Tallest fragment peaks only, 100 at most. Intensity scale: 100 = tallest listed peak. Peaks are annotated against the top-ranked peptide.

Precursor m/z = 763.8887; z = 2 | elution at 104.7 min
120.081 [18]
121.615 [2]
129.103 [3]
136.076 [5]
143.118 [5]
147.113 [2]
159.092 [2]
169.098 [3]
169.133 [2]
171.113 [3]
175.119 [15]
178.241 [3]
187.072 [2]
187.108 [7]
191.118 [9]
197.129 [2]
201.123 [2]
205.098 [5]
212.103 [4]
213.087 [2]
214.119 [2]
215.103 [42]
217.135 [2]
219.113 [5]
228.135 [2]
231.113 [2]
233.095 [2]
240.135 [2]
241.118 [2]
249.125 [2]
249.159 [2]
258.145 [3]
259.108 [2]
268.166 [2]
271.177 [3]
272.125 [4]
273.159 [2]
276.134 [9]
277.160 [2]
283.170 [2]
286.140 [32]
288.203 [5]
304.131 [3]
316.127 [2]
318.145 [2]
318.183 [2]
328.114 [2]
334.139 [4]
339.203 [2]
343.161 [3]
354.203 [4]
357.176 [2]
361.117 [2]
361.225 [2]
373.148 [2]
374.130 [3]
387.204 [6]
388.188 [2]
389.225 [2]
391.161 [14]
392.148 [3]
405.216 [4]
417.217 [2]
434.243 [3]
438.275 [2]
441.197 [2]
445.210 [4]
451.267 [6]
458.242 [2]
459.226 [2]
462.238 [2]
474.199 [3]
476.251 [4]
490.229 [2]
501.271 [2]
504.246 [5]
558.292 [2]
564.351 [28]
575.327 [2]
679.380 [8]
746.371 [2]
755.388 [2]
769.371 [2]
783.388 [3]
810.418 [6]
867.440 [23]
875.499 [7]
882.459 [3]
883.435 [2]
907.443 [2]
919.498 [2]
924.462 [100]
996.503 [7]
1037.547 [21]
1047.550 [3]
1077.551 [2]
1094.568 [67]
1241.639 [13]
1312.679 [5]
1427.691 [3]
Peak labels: y1 +R = 175.12, y2 +I = 288.20, y3 +Y = 451.27, y4 +L = 564.35, y5 +D = 679.38, y6 +M = 810.42, y7 +G = 867.44, y8 +G = 924.46, y9 +L = 1037.55, y10 +G = 1094.57, y11 +F = 1241.64, y12 +A = 1312.68, y13 +D = 1427.69, b2 +VD = 215.10, b3 +A = 286.14, b5 +FG = 490.23, y2-NH3 = 271.18, y3-NH3 = 434.24, y8-NH3 = 907.44, y10-NH3 = 1077.55, a2 = 187.11, a3 = 258.15, a5 = 462.24, int(GL-CO) = 143.12, int(GL) = 171.11, int(DA) = 187.07, int(AF-CO) = 191.12, int(FG) = 205.10, int(AF) = 219.11, int(GLG) = 228.14, int(AFG) = 276.13, int(FGL) = 318.18, int(DAF) = 334.14, int(GGMD) = 361.12, int(DAFG) = 391.16, imm(F) = 120.08, imm(Y) = 136.08
Best hit: VDAFGLGGMDLYIR (firm, 99%)
Precursor error: +1.9 ppm
Share of listed intensity explained: 75%
Order taken from the database: none

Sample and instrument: Taxon: Moorella thermoacetica ATCC 39073. Conditions of this sample: strain: ATCC 39073. Digestion protease: trypsin. Data were collected with HCD fragmentation on Orbitrap Fusion Lumos.